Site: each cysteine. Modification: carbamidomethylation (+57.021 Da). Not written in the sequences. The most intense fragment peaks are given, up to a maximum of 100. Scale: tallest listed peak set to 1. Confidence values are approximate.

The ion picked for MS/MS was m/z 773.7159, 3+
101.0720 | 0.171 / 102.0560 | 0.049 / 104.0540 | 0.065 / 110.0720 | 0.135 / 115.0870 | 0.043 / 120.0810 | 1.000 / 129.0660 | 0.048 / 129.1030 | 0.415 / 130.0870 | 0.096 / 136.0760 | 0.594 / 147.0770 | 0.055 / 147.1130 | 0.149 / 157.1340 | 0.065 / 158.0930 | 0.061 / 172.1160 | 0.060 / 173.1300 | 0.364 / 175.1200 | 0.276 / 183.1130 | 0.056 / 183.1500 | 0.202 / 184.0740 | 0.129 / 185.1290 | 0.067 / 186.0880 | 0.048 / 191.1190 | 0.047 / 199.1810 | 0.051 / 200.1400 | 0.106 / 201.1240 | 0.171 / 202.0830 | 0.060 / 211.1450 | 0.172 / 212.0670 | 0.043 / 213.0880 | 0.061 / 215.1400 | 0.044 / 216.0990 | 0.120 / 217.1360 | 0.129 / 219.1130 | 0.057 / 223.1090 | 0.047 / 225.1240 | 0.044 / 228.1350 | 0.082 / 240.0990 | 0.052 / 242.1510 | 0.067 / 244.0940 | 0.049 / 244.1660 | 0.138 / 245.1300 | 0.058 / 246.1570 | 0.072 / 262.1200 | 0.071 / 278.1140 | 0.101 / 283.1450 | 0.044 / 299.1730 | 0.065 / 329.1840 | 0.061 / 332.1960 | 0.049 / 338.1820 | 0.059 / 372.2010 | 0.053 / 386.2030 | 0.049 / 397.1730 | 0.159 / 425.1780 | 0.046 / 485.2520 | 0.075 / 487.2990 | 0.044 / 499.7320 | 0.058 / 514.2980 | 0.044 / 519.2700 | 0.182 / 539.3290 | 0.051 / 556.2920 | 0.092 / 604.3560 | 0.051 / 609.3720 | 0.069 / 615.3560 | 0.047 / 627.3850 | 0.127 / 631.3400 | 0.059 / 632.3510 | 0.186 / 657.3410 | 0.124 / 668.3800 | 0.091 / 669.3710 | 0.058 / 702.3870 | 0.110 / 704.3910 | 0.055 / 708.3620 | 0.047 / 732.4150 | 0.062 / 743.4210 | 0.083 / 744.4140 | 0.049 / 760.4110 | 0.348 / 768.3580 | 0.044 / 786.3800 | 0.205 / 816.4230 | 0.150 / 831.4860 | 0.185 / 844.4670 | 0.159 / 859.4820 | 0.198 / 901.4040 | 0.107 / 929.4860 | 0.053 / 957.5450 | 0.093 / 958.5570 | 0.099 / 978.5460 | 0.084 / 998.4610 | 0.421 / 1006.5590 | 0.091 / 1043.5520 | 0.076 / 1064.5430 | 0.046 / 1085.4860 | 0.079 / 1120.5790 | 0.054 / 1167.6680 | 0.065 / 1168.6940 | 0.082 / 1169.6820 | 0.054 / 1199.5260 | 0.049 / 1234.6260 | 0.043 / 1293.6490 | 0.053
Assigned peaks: y1 = 175.1200 | y2 = 338.1820 | y3 = 485.2520 | y4 = 556.2920 | y5 = 657.3410 | y6 = 786.3800 | y7 = 901.4040 | y8 = 998.4610 | y8++ = 499.7320 | y9 = 1085.4860 | y10 = 1199.5260 | b3 = 372.2010 | b4 = 519.2700 | b5 = 632.3510 | b6 = 760.4110 | b7 = 859.4820 | b8 = 1006.5590 | b9 = 1120.5790 | b10 = 1234.6260 | y1-NH3 = 158.0930 | y6-H2O = 768.3580 | a5 = 604.3560 | a6 = 732.4150 | a7 = 831.4860 | imm(Q) = 101.0720 | imm(E) = 102.0560 | imm(F) = 120.0810 | imm(Y) = 136.0760
Sequence: RSQFLQVFNNSPDETAFYR
Estimated probability: 90%
Mods: none
Molecular formula: C104H151N29O32
Precursor mass error: +7.7 ppm
Share of listed intensity explained: 44%
Backbone bonds with an ion: 16 of 18
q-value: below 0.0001
Protein's organism: Neurospora crassa
Residues the ladder does not order: R1-Q3

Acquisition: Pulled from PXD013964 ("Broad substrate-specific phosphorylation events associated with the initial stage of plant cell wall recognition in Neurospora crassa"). Biological source: Neurospora crassa. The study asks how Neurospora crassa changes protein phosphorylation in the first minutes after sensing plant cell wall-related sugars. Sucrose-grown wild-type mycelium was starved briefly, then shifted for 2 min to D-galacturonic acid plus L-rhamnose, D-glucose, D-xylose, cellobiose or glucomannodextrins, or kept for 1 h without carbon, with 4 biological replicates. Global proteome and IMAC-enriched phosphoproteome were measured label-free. Recorded for this sample: strain: FGSC 2489; genotype: wild type; medium: Vogel's salts, pre-grown on 2% sucrose; treatment: D-xylose; dose: 2 mM; time: 2 minute. Proteolytic enzyme: trypsin. The spectra were recorded on Q Exactive.